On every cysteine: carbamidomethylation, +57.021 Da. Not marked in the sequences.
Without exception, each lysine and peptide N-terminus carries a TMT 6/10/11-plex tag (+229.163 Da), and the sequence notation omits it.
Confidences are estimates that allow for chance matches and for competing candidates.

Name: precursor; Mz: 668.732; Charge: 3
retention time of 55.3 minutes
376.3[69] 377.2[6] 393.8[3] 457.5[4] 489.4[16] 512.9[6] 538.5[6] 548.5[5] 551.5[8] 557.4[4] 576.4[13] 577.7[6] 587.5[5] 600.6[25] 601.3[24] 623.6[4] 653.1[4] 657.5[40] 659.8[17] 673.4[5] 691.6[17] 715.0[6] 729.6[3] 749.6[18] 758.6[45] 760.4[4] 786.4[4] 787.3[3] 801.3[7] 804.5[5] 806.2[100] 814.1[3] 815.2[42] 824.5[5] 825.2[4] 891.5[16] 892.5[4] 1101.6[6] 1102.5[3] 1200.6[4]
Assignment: LFNGTEPIVLDSLK - 99%
Mods: only the fixed ones; Elemental formula: C87[13C]8H156N18[15N]2O26; Bond coverage: 7 of 13; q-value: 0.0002; Source protein: BTB/POZ domain-containing protein KCTD15 (KCTD15, Q96SI1); Residues: 85-98; Species: Homo sapiens
Marked peaks: y1 = 376.3; y2 = 489.4; y3 = 576.4; y4 = 691.6; y5 = 804.5; y8++ = 557.4; b6 = 891.5; b8 = 1101.6; b8++ = 551.5; b9 = 1200.6; b9++ = 600.6; b10++ = 657.5; b11++ = 715.0; b12++ = 758.6; b13++ = 815.2; y4-H2O = 673.4; b13-H2O++ = 806.2; b12-H2O++ or y12-NH3++ = 749.6; y1 isotope = 377.2; b6 isotope = 892.5; b8 isotope = 1102.5

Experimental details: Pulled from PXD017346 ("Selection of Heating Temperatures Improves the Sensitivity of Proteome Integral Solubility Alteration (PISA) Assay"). Origin (species): Homo sapiens. Conditions of this sample: material: cell line lysate. Enzymatic digestion was performed using trypsin. Tandem mass spectra were obtained on Orbitrap Fusion by means of CID fragmentation. Fragment m/z values are accurate only to about 0.5.